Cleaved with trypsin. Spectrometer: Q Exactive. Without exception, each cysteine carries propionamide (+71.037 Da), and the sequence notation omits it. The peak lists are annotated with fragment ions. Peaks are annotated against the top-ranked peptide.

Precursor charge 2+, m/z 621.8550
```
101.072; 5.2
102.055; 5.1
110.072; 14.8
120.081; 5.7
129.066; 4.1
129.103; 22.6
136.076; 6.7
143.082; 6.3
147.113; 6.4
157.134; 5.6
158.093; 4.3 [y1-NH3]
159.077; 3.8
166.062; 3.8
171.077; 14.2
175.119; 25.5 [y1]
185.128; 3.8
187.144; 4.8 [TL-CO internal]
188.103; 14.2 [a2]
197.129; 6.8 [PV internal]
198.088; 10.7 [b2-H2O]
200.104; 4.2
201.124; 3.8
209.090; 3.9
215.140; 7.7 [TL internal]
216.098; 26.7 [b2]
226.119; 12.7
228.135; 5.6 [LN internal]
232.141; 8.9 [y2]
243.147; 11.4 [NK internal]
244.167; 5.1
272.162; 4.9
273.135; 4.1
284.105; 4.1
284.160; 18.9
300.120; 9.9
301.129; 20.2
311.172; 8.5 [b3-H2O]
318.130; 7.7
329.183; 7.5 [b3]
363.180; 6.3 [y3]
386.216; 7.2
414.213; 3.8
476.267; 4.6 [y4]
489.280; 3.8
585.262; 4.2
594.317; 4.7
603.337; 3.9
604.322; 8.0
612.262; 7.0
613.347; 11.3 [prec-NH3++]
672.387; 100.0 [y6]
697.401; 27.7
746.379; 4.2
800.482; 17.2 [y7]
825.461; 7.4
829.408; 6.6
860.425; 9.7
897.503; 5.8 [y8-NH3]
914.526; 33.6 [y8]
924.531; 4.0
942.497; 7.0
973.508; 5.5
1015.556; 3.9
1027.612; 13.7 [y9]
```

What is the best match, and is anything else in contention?
1. NTLNKPVIMGR: near certain